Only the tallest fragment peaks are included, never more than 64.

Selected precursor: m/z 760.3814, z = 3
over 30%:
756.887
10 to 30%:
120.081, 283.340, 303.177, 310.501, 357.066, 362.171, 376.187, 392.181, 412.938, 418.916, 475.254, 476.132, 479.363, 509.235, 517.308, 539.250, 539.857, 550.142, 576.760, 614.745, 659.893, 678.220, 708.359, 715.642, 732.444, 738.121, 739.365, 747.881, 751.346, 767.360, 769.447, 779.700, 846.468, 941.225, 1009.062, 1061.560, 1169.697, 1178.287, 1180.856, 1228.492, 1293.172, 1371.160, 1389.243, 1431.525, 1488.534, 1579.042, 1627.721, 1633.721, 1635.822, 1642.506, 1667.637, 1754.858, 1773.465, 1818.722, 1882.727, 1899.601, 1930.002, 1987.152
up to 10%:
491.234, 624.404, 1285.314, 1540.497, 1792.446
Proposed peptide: VDFIYEPPQEGSADTLTLQR
Confidence in the match: good
Modifications: none
Formula: C101H155N25O35
Theoretical neutral mass: 2278.1117 Da
Precursor error: +4.7 ppm
Cleavages seen: 8 of 19
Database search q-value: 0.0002
Protein match: Ammonium transporter (CHLRE_06g293051v5, A0A2K3DQF8)
Protein positions: 531-550
Neutral mass: 2278.122 Da
Order not fixed by the main ion series: V1-F3, Y5-E6, P8-E10, G11-A13, D14-L16, T17-L18, Q19-R20
Peak identities: 303.177 (y2 +QR) | 517.308 (y4 +TL) | 846.468 (y7 +DTL) | 1061.560 (y10 +GSA) | 708.359 (y13++ +PQE) | 756.887 (y14++ +P) | 362.171 (b3 +VDF) | 475.254 (b4 +I) | 767.360 (b6 +YE) | 747.881 (y14-H2O++) | 739.365 (a6) | 376.187 (int DFI) | 509.235 (int PPQEG) | 539.250 (int DFIY) | 120.081 (immonium F)

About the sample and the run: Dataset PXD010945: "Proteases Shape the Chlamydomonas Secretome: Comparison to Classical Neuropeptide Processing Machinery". The sample derives from Chlamydomonas reinhardtii. Protease used: trypsin. Spectra from Orbitrap Fusion.